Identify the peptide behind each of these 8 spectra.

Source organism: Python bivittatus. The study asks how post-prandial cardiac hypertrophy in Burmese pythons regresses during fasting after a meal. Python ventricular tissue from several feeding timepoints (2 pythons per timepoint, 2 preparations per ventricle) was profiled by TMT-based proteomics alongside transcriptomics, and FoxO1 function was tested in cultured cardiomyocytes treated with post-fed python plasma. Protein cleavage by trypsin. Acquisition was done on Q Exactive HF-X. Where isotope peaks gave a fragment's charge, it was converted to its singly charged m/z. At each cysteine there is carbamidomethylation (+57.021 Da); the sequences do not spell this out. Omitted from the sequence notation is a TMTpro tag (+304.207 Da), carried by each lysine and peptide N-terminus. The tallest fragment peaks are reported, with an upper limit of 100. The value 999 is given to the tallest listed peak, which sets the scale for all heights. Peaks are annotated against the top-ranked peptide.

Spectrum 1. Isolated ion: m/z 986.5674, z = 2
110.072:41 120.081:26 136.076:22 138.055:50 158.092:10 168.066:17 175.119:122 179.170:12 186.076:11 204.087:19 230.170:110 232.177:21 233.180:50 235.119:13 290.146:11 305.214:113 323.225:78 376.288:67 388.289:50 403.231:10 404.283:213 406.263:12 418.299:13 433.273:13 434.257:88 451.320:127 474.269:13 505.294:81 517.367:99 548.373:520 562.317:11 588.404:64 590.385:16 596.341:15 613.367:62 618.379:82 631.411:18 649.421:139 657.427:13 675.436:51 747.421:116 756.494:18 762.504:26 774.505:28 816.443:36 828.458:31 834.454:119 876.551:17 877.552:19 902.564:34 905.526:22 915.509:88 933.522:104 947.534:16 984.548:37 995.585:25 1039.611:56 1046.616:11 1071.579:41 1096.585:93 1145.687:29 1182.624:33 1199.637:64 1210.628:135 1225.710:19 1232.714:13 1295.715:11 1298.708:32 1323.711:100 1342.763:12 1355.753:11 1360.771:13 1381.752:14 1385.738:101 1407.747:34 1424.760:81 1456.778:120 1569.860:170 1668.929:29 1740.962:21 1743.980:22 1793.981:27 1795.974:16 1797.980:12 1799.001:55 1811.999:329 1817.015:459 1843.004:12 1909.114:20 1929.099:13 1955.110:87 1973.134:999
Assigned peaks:
* 451.320 = y1 +K
* 548.373 = y2 +P
* 649.421 = y3 +T
* 762.504 = y4 +I
* 876.551 = y5 +N
* 1039.611 = y6 +Y
* 1225.710 = y8 +SV
* 434.257 = b1 +E
* 505.294 = b2 +A
* 618.379 = b3 +L
* 747.421 = b4 +E
* 834.454 = b5 +S
* 933.522 = b6 +V
* 1096.585 = b7 +Y
* 1210.628 = b8 +N
* 1323.711 = b9 +I
* 1424.760 = b10 +T
* 631.411 = y3-H2O
* 816.443 = b5-H2O
* 915.509 = b6-H2O
* 406.263 = a1
* 590.385 = a3
* 905.526 = a6
* 1295.715 = a9
* 136.076 = imm Y
* 305.214 = tag ion
* 877.552 = y5 iso1
Peptide matches: {"EALESVYNITPK": 0.99}

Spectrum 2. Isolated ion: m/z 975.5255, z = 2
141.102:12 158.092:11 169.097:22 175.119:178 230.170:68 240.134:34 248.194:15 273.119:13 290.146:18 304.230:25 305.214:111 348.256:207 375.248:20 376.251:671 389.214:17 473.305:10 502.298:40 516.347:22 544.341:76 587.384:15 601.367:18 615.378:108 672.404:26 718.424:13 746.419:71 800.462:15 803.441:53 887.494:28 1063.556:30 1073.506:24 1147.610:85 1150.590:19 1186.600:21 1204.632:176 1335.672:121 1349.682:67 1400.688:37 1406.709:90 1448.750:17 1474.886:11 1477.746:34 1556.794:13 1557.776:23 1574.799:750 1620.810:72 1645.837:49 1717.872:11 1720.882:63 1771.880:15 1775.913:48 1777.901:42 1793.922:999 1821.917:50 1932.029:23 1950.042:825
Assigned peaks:
* 175.119 = y1 +R
* 290.146 = y2 +D
* 389.214 = y3 +V
* 502.298 = y4 +L
* 601.367 = y5 +V
* 672.404 = y6 +A
* 800.462 = y7 +Q
* 887.494 = y8 +S
* 1147.610 = y10 +PY
* 1204.632 = y11 +G
* 1335.672 = y12 +M
* 1406.709 = y13 +A
* 1477.746 = y14 +A
* 1574.799 = y15 +P
* 376.251 = b1 +A
* 473.305 = b2 +P
* 544.341 = b3 +A
* 615.378 = b4 +A
* 746.419 = b5 +M
* 803.441 = b6 +G
* 1063.556 = b8 +PY
* 1150.590 = b9 +S
* 1349.682 = b11 +QA
* 1448.750 = b12 +V
* 158.092 = y1-NH3
* 273.119 = y2-NH3
* 1556.794 = y15-H2O
* 1557.776 = y15-NH3
* 348.256 = a1
* 516.347 = a3
* 587.384 = a4
* 718.424 = a5
* 1950.042 = parent
* 141.102 = int. PA-CO
* 169.097 = int. PA
* 240.134 = int. PAA
* 305.214 = tag ion
Peptide matches: {"APAAMGPYSQAVLVDR": 0.99}

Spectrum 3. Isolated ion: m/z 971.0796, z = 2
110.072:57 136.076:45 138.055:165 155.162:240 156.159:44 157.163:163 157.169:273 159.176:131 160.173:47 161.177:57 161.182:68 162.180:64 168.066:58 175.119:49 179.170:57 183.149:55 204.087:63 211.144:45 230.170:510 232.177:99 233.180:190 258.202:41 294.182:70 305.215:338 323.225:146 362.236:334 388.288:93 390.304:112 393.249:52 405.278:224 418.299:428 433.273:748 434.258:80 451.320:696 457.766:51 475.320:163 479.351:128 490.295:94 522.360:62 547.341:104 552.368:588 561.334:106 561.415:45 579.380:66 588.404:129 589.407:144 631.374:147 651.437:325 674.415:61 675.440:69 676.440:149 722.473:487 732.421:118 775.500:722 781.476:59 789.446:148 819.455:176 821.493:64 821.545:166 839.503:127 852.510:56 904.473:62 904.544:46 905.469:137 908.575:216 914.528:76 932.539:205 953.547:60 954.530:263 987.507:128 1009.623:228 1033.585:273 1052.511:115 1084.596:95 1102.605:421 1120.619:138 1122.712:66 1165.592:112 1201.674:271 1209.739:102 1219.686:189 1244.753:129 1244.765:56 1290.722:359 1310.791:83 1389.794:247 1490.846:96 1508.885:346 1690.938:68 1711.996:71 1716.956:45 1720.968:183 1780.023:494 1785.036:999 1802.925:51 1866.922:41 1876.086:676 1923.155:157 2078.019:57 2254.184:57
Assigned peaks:
* 451.320 = y1 +K
* 552.368 = y2 +T
* 651.437 = y3 +V
* 722.473 = y4 +A
* 821.545 = y5 +V
* 908.575 = y6 +S
* 1009.623 = y7 +T
* 1122.712 = y8 +L
* 1209.739 = y9 +S
* 1310.791 = y10 +T
* 1508.885 = y12 +PT
* 362.236 = b1 +G
* 433.273 = b2 +A
* 631.374 = b4 +PT
* 732.421 = b5 +T
* 819.455 = b6 +S
* 932.539 = b7 +L
* 1033.585 = b8 +T
* 1120.619 = b9 +S
* 1219.686 = b10 +V
* 1290.722 = b11 +A
* 1389.794 = b12 +V
* 1490.846 = b13 +T
* 914.528 = b7-H2O
* 1102.605 = b9-H2O
* 1201.674 = b10-H2O
* 405.278 = a2
* 904.544 = a7
* 305.215 = tag ion
Peptide matches: {"GAPTTSLTSVAVTK": 0.99}

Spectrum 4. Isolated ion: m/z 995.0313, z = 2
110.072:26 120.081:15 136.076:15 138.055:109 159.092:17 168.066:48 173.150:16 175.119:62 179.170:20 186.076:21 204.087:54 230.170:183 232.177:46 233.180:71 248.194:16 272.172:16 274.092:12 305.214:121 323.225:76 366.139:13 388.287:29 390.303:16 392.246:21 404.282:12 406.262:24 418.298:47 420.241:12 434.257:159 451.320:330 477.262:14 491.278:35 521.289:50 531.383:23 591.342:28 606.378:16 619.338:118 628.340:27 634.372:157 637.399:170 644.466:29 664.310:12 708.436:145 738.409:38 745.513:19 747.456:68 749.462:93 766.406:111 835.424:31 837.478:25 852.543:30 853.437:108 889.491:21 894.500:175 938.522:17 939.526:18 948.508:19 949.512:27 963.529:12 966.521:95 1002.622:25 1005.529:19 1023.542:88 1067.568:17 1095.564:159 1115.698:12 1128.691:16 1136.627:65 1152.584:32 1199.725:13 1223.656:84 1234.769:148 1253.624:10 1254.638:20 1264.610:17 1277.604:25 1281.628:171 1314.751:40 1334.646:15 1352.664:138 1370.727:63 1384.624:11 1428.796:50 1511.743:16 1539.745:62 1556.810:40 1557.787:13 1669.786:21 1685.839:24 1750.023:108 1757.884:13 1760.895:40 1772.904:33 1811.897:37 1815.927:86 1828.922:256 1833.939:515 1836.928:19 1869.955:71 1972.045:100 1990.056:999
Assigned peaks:
* 451.320 = y1 +K
* 637.399 = y2 +W
* 708.436 = y3 +A
* 837.478 = y4 +E
* 894.500 = y5 +G
* 1023.542 = y6 +E
* 1136.627 = y7 +L
* 1223.656 = y8 +S
* 1370.727 = y9 +F
* 434.257 = b1 +E
* 491.278 = b2 +G
* 619.338 = b3 +Q
* 766.406 = b4 +F
* 853.437 = b5 +S
* 966.521 = b6 +L
* 1095.564 = b7 +E
* 1152.584 = b8 +G
* 1281.628 = b9 +E
* 1352.664 = b10 +A
* 1005.529 = y6-H2O
* 835.424 = b5-H2O
* 948.508 = b6-H2O
* 1264.610 = b9-NH3
* 1334.646 = b10-H2O
* 406.262 = a1
* 591.342 = a3
* 738.409 = a4
* 938.522 = a6
* 1067.568 = a7
* 120.081 = imm F
* 159.092 = imm W
* 305.214 = tag ion
* 939.526 = a6 iso1
Peptide matches: {"EGQFSLEGEAWK": 0.99}

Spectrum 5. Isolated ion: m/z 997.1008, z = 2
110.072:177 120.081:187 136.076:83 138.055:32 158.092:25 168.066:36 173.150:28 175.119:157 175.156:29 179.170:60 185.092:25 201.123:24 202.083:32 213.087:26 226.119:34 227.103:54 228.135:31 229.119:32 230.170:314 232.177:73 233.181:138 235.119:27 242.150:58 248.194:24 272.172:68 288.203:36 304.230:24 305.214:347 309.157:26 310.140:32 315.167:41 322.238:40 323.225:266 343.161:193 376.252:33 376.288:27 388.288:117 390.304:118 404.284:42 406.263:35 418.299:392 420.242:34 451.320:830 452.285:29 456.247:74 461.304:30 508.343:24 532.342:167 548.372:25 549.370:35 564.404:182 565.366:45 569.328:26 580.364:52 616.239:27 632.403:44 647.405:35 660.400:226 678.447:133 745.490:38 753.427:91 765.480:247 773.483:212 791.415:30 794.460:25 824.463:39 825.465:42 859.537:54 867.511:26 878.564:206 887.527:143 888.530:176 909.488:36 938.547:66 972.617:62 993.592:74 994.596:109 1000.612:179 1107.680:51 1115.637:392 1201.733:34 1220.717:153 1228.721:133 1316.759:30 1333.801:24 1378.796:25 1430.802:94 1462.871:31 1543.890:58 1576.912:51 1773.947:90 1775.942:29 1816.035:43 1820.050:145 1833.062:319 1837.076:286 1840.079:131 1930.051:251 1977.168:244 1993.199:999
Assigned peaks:
* 451.320 = y1 +K
* 564.404 = y2 +I
* 678.447 = y3 +N
* 765.480 = y4 +S
* 878.564 = y5 +I
* 993.592 = y6 +D
* 1220.717 = y8 +NI
* 1333.801 = y9 +L
* 418.299 = b1 +L
* 532.342 = b2 +N
* 660.400 = b3 +Q
* 773.483 = b4 +L
* 887.527 = b5 +N
* 1000.612 = b6 +I
* 1115.637 = b7 +D
* 1228.721 = b8 +I
* 390.304 = a1
* 632.403 = a3
* 745.490 = a4
* 859.537 = a5
* 972.617 = a6
* 1993.199 = parent
* 315.167 = int. ISN
* 343.161 = int. NID
* 456.247 = int. LNID
* 305.214 = tag ion
Peptide matches: {"LNQLNIDISNIK": 0.99}

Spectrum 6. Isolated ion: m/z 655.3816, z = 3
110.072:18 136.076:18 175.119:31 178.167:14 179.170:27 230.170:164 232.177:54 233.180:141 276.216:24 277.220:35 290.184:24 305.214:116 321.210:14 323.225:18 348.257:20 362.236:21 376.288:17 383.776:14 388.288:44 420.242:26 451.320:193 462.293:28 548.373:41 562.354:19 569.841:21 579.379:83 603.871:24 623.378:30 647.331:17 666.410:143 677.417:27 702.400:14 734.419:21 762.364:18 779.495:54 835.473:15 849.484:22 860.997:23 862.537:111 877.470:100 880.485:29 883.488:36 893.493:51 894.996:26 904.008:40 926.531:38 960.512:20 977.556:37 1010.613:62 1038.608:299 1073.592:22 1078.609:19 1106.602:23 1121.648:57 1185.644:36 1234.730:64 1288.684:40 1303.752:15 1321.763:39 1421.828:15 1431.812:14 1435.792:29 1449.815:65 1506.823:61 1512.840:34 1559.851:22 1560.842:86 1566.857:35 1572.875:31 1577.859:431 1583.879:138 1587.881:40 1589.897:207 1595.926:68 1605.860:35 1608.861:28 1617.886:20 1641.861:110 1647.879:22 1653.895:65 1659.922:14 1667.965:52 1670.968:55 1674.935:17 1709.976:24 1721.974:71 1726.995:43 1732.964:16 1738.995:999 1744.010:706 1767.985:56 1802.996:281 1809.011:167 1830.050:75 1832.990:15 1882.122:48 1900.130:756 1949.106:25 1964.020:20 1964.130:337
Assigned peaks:
* 451.320 = y1 +K
* 579.379 = y2 +Q
* 666.410 = y3 +S
* 779.495 = y4 +L
* 926.531 = y5 +M[Oxidation]
* 362.236 = b1 +G
* 462.293 = b3 2+ +KE
* 1038.608 = b4 +D
* 1185.644 = b5 +M[Oxidation]
* 562.354 = y2-NH3
* 862.537 = y5-CH4SO
* 977.556 = y6-CH4SO
* 1106.602 = y7-CH4SO
* 1121.648 = b5-CH4SO
* 1234.730 = b6-CH4SO
* 1321.763 = b7-CH4SO
* 1449.815 = b8-CH4SO
* 1010.613 = a4
* 1964.130 = parent
* 305.214 = tag ion
Peptide matches: {"GKEDM[Oxidation]LSQK": 0.90}

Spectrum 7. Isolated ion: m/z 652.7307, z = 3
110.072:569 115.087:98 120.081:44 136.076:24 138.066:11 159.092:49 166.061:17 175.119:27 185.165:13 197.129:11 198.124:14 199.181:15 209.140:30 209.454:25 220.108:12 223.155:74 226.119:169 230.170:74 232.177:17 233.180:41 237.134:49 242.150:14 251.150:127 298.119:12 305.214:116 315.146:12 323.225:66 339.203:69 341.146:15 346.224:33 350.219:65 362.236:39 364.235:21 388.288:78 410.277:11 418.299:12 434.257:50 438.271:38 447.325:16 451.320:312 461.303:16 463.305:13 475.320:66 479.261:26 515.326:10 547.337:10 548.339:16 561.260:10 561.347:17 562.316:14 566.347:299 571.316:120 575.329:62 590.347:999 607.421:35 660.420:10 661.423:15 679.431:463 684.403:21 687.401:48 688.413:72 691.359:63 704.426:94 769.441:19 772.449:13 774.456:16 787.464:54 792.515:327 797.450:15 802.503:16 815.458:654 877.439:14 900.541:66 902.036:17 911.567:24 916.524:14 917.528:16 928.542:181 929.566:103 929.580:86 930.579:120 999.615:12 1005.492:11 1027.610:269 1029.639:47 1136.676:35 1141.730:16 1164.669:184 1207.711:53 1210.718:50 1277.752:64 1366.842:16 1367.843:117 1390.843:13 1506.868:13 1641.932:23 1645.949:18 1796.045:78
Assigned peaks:
* 451.320 = y1 +K
* 566.347 = y2 +D
* 679.431 = y3 +I
* 792.515 = y4 +L
* 929.580 = y5 +H
* 1141.730 = y7 +IV
* 1366.842 = y9 +PQ
* 362.236 = b1 +G
* 475.320 = b2 +L
* 590.347 = b3 +D
* 687.401 = b4 +P
* 815.458 = b5 +Q
* 928.542 = b6 +I
* 1027.610 = b7 +V
* 1164.669 = b8 +H
* 1277.752 = b9 +L
* 1390.843 = b10 +I
* 548.339 = y2-H2O
* 661.423 = y3-H2O
* 911.567 = y5-H2O
* 797.450 = b5-H2O
* 447.325 = a2
* 787.464 = a5
* 999.615 = a7
* 1136.676 = a8
* 198.124 = int. PQ-CO
* 209.140 = int. VH-CO
* 223.155 = int. HL-CO
* 226.119 = int. PQ
* 237.134 = int. VH
* 242.150 = int. QI
* 251.150 = int. HL
* 339.203 = int. PQI
* 341.146 = int. DPQ
* 350.219 = int. IVH
* 364.235 = int. HLI
* 438.271 = int. PQIV
* 463.305 = int. IVHL
* 479.261 = int. HLID
* 575.329 = int. PQIVH
* 688.413 = int. PQIVHL
* 110.072 = imm H
* 305.214 = tag ion
Peptide matches: {"GLDPQIVHLIDK": 0.99}

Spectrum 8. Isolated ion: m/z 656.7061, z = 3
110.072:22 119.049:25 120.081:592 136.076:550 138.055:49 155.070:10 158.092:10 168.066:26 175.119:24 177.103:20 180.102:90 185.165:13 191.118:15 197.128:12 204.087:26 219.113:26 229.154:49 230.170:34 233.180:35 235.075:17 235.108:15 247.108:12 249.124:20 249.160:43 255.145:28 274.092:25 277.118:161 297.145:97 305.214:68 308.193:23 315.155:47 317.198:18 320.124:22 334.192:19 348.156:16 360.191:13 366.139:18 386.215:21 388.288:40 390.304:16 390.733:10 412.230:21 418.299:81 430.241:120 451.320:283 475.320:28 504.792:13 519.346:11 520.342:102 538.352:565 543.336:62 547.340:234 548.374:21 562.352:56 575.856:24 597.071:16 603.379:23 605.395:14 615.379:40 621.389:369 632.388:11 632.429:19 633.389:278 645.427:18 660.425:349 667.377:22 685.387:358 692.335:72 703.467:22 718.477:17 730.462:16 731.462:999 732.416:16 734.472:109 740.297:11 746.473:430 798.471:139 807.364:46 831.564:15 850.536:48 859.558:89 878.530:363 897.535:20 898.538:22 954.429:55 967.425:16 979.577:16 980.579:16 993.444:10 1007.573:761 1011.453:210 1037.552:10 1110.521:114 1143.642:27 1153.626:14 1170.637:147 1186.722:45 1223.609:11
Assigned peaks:
* 451.320 = y1 +K
* 538.352 = y2 +S
* 685.387 = y3 +M[Oxidation]
* 798.471 = y4 +L
* 418.299 = b1 +L
* 547.340 = b2 +E
* 660.425 = b3 +L
* 731.462 = b4 +A
* 878.530 = b5 +F
* 1007.573 = b6 +E
* 1170.637 = b7 +Y
* 520.342 = y2-H2O
* 621.389 = y3-CH4SO
* 667.377 = y3-H2O
* 334.192 = y3-H2O 2+
* 734.472 = y4-CH4SO
* 390.733 = y4-H2O 2+
* 897.535 = y5-CH4SO
* 390.304 = a1
* 519.346 = a2
* 632.429 = a3
* 703.467 = a4
* 850.536 = a5
* 979.577 = a6
* 191.118 = int. AF-CO
* 219.113 = int. AF
* 235.075 = int. M[Oxidation]S
* 249.124 = int. FE-CO
* 277.118 = int. FE
* 348.156 = int. AFE
* 120.081 = imm F
* 136.076 = imm Y
* 305.214 = tag ion
* 898.538 = y5-CH4SO iso1
* 980.579 = a6 iso1
Peptide matches: {"LELAFEYLM[Oxidation]SK": 0.99}